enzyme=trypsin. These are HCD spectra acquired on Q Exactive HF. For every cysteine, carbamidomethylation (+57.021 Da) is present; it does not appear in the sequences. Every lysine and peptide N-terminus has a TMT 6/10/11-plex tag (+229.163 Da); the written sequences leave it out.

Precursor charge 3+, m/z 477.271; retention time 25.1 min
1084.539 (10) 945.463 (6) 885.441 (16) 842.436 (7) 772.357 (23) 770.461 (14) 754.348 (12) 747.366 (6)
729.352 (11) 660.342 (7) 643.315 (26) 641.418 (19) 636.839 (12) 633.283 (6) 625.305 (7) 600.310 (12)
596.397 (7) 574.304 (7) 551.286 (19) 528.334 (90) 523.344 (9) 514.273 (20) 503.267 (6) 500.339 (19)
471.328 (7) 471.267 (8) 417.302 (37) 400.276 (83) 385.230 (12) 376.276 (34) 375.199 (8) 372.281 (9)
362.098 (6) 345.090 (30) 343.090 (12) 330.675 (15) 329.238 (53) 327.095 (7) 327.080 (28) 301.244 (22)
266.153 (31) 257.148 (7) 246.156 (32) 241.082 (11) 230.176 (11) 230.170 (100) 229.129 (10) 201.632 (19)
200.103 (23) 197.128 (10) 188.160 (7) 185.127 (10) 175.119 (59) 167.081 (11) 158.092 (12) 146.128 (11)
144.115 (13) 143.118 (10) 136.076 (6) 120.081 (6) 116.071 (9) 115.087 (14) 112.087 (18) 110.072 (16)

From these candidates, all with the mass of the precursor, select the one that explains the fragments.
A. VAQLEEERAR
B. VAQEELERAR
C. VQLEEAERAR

Candidate A, VAQLEEERAR.

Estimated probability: 0.99
Peak annotations: 112.087 (immonium R-NH3), 158.092 (y1-NH3+), 175.119 (y1+), 200.103 (internal AQ), 201.632 (y3++), 229.129 (y2-NH3+), 230.170 (intact tag), 246.156 (y2+), 257.148 (y4-H2O++), 266.153 (y4++), 301.244 (a1+), 329.238 (b1+), 330.675 (y5++), 372.281 (a2+), 385.230 (y3-NH3+), 400.276 (b2+), 471.267 (precursor-H2O+++), 500.339 (a3+), 514.273 (y4-NH3+), 528.334 (b3+), 551.286 (y9++), 641.418 (b4+), 643.315 (y5-NH3+), 660.342 (y5+), 770.461 (b5+), 772.357 (y6-NH3+), 885.441 (y7-NH3+), 1084.539 (y9-NH3+)